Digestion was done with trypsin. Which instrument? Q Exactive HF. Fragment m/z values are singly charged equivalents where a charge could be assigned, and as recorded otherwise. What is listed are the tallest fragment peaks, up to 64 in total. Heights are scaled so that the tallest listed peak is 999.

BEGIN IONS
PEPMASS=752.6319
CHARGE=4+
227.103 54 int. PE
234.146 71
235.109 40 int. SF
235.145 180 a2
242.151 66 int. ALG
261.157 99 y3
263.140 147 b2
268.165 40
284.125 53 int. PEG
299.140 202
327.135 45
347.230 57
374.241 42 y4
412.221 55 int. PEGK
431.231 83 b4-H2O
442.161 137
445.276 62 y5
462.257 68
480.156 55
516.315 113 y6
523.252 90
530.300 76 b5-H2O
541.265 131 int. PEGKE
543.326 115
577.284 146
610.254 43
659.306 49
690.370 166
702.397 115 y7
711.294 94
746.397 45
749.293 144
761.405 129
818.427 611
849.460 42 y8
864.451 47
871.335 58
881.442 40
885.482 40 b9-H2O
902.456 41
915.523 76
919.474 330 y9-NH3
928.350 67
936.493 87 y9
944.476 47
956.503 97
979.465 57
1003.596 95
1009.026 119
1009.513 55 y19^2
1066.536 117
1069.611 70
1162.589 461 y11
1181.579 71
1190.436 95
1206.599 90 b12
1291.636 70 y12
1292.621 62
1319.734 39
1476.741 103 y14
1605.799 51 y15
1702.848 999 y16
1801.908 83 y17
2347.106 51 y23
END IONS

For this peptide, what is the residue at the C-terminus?
Lysine, K.

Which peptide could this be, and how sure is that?
1) YVVSVLGGQSTDVPEGKEPESFWAALGGK	very strong, 99%

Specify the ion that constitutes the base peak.
mz=1702.848; ion=y16; description=the last 16 residues (PEGKEPESFWAALGGK), charge 1+

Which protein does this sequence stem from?
Macrophage-capping protein (scinlb, A5PMZ3), residues 564 to 592.

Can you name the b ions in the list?
b2 and b12.